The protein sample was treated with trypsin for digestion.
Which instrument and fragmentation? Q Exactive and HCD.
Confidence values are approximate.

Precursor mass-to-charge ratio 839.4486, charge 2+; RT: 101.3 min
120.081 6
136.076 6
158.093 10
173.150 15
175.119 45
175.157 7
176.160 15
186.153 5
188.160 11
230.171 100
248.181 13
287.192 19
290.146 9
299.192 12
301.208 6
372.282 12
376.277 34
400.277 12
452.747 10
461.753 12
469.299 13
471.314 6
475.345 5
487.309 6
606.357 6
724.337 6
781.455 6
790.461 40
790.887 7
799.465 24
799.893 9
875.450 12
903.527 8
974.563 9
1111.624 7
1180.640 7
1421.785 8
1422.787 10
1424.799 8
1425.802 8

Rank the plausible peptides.
(tmt)-GIS(ph)HASSAIVSLAR
Posterior probability: 0.99

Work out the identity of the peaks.
230.171,tag ion
175.119,y1
790.461,precursor-H3PO4(2+)
799.465,y8-NH3
287.192,b1
469.299,b3-H3PO4
372.282,a2
461.753,b8-H3PO4(2+)
400.277,b2
158.093,y1-NH3
974.563,y10
903.527,y9
1111.624,y11
1180.640,y12-H3PO4
606.357,b4-H3PO4

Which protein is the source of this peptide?
OTU domain-containing protein 7A (Otud7a, Q8R554), residues 119 to 132.